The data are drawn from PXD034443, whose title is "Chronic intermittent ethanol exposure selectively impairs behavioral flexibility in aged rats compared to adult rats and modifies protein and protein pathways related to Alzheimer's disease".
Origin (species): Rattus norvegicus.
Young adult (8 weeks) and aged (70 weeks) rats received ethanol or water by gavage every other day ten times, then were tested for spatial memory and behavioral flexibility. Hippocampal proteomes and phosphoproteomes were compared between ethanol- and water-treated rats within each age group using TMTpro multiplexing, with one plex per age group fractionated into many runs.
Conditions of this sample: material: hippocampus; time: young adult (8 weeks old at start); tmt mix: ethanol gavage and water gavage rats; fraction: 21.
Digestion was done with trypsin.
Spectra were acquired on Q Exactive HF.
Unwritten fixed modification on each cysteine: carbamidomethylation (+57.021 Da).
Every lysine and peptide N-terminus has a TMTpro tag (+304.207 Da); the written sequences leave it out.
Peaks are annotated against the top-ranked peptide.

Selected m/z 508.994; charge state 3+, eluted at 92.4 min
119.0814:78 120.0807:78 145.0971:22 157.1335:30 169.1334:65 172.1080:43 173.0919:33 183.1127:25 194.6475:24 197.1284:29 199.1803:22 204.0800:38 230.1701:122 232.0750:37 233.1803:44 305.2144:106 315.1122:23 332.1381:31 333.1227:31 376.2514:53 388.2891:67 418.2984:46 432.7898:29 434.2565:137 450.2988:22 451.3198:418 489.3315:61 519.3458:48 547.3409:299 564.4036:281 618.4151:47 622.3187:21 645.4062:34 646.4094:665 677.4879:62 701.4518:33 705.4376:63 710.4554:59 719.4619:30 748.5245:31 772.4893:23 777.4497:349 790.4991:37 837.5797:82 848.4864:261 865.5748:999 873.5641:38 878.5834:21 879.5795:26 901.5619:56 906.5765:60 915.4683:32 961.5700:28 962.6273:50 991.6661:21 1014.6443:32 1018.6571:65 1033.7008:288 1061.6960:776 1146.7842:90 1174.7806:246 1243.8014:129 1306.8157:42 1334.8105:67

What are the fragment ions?
451.3198 [y1], 564.4036 [y2], 677.4879 [y3], 748.5245 [y4], 434.2565 [b1], 547.3409 [b2], 646.4094 [b3], 777.4497 [b4], 848.4864 [b5], 961.5700 [b6], 519.3458 [a2], 618.4151 [a3], 305.2144 [cleaved tag]

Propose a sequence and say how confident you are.
ELVMALLK (very high)

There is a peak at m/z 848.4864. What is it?
mz=848.4864; ion=b5; description=the first 5 residues (ELVMA), charge 1+

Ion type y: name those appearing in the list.
y1, y2, y3 and y4.